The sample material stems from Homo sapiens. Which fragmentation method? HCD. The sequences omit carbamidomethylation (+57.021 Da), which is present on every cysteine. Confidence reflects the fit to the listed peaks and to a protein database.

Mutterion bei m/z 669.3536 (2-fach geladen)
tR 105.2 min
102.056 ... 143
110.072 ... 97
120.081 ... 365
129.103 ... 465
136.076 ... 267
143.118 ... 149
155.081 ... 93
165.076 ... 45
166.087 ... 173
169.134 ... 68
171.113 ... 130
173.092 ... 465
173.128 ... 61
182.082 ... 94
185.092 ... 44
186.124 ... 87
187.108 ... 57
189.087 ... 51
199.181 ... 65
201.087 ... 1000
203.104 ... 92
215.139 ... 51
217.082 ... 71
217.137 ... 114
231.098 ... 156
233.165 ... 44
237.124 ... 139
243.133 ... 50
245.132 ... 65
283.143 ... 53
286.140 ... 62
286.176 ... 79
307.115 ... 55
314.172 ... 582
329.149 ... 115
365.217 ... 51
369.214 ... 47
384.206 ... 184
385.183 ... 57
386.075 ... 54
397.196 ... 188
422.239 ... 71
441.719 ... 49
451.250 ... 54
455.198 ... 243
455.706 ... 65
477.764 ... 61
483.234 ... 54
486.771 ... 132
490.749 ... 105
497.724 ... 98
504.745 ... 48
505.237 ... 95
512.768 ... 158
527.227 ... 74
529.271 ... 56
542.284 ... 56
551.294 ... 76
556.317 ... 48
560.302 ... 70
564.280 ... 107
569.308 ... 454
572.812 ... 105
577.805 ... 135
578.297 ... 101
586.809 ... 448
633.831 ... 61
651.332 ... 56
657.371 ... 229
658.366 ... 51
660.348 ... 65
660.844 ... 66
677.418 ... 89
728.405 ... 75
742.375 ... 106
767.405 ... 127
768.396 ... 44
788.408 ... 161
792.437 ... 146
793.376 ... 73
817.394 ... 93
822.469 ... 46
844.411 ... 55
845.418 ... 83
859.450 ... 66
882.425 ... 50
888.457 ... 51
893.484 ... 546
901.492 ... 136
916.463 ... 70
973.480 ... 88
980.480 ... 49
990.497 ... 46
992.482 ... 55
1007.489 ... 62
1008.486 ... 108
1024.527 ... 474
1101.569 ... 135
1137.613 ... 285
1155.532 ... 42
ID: AELMTDRVGKAF (0.99)
Modified residues: none
Elemental formula: C58H96N16O18S
Precursor error: +8.8 ppm
Share of listed intensity explained: 56%
Bond coverage: 11 of 11
Protein's organism: Homo sapiens
Neutral mass: 1336.693 Da
Stretches of unproven order: none
Annotated peaks: 201.087 is b2, 314.172 is b3, 893.484 is y8, 1024.527 is y9, 173.092 is a2, 569.308 is y10²⁺, 586.809 is b11²⁺, 120.081 is Imm-F, 1137.613 is y10, 166.087 is y1, 512.768 is y9²⁺, 792.437 is y7, 102.056 is Imm-E, 237.124 is y2, 577.805 is b11-H2O²⁺, 1101.569 is b10, 217.137 is int LM-CO, 578.297 is b11-NH3²⁺, 817.394 is b7, 677.418 is y6, 973.480 is b9, 186.124 is int GK, 286.176 is a3, 551.294 is b10²⁺, 422.239 is y4, 217.082 is int TD, 560.302 is y10-H2O²⁺, 916.463 is b8, 660.844 is precursor-NH3²⁺, 245.132 is int LM, 660.348 is precursor-H2O²⁺, 1007.489 is y9-NH3, 633.831 is y11²⁺, 542.284 is b10-H2O²⁺, 365.217 is y3, 215.139 is int EL-CO, 888.457 is a8, 189.087 is int TD-CO, 243.133 is int EL